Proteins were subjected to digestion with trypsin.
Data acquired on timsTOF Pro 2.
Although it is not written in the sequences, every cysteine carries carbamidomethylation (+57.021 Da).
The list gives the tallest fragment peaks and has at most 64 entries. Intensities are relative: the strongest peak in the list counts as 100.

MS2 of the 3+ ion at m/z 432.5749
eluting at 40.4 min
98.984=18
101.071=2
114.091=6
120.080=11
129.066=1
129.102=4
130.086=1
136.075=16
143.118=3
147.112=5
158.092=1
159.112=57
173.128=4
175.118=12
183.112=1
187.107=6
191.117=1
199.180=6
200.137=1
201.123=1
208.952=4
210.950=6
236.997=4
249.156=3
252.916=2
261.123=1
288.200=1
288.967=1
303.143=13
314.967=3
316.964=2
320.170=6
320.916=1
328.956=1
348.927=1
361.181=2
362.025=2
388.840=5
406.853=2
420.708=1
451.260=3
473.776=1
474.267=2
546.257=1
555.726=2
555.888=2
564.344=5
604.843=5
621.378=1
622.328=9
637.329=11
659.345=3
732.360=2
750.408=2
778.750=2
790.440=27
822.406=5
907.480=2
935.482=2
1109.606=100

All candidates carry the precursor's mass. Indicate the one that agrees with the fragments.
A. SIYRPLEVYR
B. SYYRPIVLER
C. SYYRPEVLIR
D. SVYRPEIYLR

It is D, SVYRPEIYLR. The counts of b and y ions that match are 3 for A, 2 for B, 3 for C and 10 for D.

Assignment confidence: 0.99
Matched peaks:
- 175.118: y1
- 288.200: y2
- 451.260: y3
- 564.344: y4
- 790.440: y6
- 473.776: y7++
- 1109.606: y8
- 604.843: y9++
- 187.107: b2
- 732.360: b6
- 158.092: y1-NH3
- 159.112: a2
- 320.170: int YR
- 136.075: Imm-Y